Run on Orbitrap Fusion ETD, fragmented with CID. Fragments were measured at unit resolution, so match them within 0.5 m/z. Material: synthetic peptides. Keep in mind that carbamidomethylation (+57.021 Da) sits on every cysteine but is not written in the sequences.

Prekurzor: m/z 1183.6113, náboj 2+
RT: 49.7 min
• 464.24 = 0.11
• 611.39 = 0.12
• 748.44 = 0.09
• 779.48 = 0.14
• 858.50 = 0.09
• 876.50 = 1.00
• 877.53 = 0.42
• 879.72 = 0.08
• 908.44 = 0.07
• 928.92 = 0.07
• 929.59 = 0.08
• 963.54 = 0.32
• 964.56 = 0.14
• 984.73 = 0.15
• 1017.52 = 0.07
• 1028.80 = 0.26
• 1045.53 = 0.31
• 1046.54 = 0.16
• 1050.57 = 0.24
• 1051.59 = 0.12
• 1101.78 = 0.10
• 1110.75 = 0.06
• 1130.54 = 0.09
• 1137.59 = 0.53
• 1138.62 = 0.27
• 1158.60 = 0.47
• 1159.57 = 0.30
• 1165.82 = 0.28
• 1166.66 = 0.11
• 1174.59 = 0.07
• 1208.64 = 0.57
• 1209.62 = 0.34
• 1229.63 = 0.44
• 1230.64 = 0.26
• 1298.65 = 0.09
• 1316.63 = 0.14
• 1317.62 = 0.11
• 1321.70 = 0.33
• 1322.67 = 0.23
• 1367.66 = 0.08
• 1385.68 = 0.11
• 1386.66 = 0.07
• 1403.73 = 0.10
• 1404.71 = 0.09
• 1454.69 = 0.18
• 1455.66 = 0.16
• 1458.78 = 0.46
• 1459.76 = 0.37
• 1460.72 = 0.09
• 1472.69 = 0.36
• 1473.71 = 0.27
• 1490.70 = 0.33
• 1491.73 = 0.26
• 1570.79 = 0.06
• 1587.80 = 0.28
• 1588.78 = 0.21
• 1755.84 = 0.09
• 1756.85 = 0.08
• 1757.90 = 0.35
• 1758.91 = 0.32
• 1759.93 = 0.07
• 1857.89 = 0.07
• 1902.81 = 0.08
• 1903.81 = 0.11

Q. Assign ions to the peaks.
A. {"464.24": "y4", "611.39": "y5", "779.48": "y7 or b7", "858.50": "y8-H2O", "876.50": "y8", "877.53": "y8 13C", "879.72": "y17^2", "908.44": "b8", "928.92": "y18^2", "963.54": "y9", "964.56": "y9 13C", "1017.52": "a9", "1028.80": "y20^2", "1045.53": "b9", "1046.54": "b9 13C", "1050.57": "y10", "1051.59": "y10 13C", "1110.75": "b21^2", "1130.54": "a10", "1137.59": "y11", "1138.62": "y11 13C", "1158.60": "b10", "1159.57": "b10 13C", "1174.59": "prec-H2O^2", "1208.64": "y12", "1209.62": "y12 13C", "1229.63": "b11", "1230.64": "b11 13C", "1298.65": "b12-H2O", "1316.63": "b12", "1317.62": "b12 13C", "1321.70": "y13", "1322.67": "y13 13C", "1385.68": "b13-H2O", "1403.73": "b13", "1404.71": "b13 13C", "1458.78": "y14", "1459.76": "y14 13C", "1472.69": "b14-H2O", "1490.70": "b14", "1491.73": "b14 13C", "1587.80": "y15 or b15", "1755.84": "b17", "1756.85": "b17 13C", "1757.90": "y17", "1758.91": "y17 13C", "1902.81": "b18", "1903.81": "b18 13C"}

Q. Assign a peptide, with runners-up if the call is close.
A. YFAQVGLEHLASSSPPAFGFLK - 0.99

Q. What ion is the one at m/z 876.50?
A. m/z 876.50, ion y8, the last 8 residues (PPAFGFLK), charge 1+.

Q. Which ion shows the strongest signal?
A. For m/z 876.50, the assignment is y8: the last 8 residues (PPAFGFLK), charge 1+.

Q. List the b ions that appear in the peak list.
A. b8, b9, b10, b11, b12, b13, b14, b17, b18 and b21.

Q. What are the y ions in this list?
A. y4, y5, y8, y9, y10, y11, y12, y13, y14, y17, y18 and y20.